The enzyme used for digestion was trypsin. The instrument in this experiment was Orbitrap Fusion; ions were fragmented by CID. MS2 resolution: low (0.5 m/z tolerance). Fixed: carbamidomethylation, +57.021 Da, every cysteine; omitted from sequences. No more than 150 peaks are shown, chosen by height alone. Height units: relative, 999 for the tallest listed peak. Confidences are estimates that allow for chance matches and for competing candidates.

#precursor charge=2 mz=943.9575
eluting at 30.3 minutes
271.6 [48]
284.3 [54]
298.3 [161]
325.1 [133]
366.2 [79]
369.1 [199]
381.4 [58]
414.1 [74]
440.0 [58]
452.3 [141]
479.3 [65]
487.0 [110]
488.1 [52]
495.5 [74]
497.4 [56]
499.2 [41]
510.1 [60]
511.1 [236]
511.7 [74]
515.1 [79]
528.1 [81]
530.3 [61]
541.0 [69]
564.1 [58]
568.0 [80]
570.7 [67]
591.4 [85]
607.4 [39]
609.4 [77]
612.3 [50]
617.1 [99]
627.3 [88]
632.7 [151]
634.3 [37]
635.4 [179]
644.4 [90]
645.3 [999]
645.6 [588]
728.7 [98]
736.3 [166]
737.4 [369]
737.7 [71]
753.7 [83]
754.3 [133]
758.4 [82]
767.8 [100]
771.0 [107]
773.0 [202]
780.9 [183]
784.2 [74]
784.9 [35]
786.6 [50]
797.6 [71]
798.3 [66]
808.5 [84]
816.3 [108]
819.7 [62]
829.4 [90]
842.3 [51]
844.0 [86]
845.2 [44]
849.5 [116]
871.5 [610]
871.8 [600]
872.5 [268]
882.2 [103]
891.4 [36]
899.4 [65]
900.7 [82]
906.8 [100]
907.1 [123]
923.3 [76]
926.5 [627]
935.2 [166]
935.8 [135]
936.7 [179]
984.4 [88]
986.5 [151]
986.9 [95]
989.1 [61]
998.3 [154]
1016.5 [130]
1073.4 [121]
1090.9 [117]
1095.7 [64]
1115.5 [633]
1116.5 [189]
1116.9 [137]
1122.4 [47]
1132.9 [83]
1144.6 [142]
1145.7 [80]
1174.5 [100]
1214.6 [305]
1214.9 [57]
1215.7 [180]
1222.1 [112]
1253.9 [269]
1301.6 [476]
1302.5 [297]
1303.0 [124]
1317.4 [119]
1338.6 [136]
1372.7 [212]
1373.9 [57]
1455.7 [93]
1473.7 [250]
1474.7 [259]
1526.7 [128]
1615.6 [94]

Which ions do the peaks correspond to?
871.5 -> y9; 986.5 -> y10; 1115.5 -> y11; 1214.6 -> y12; 1301.6 -> y13; 1372.7 -> y14; 1473.7 -> y15; 737.4 -> y15++; 773.0 -> y16++; 844.0 -> y18++; 414.1 -> b5; 515.1 -> b6; 1016.5 -> b11; 1174.5 -> b13; 1455.7 -> y15-H2O; 1526.7 -> y16-H2O; 899.4 -> y19-H2O++; 325.1 -> b4-H2O; 754.3 -> b9-H2O; 645.3 -> a8; 808.5 -> y17++ or b18++; 1615.6 -> b18 or y17; 935.2 -> precursor-H2O++; 1116.5 -> y11 M+1; 1302.5 -> y13 M+1; 1373.9 -> y14 M+1; 1474.7 -> y15 M+1

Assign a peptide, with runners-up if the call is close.
AEAAATASVEDTGANGAKPR
How sure: high

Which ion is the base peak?
The peak at m/z 645.3 belongs to a8, i.e. the first 8 residues (AEAAATAS), charge 1+, minus CO.